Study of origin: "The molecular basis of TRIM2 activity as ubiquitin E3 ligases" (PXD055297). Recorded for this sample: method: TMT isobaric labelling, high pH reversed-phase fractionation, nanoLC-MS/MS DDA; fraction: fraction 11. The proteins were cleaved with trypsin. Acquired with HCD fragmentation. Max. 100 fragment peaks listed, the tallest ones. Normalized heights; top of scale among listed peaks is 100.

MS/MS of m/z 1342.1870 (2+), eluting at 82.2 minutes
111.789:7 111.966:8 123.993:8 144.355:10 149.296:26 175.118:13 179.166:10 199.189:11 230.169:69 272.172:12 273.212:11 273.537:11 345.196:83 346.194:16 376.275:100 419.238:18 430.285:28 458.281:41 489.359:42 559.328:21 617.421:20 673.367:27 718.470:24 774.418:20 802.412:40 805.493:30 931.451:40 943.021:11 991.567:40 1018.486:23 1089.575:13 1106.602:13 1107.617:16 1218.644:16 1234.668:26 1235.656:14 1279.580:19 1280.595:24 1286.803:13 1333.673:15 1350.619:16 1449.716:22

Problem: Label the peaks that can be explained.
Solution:
mz,ion
376.275,y1 +K[TMT6plex]
489.359,y2 +I
617.421,y3 +Q
718.470,y4 +T
805.493,y5 +S
991.567,y6 +W
1106.602,y7 +D
1234.668,y8 +Q
345.196,b1 +[TMT6plex]-D
458.281,b2 +I
559.328,b3 +T
673.367,b4 +N
802.412,b5 +E
931.451,b6 +E
1018.486,b7 +S
1279.580,b9 +FN
1350.619,b10 +A
1449.716,b11 +V
1089.575,y7-17
430.285,a2
774.418,a5
1333.673,p-17(2+)
230.169,whole tag

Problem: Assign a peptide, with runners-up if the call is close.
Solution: [TMT6plex]-DITNEESFNAVQDWSTQIK[TMT6plex] [very strong]

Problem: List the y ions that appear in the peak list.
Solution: y1, y2, y3, y4, y5, y6, y7 and y8.

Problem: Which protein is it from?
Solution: Ras-related protein Rab-3C (RAB3C, Q96E17, Homo sapiens), residues 111 to 129 (other genes whose proteins hold it: 3).

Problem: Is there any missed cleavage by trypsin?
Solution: Missed cleavages: none.

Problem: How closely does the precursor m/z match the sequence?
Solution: +1.9 ppm, based on a calculated m/z of 1342.1844.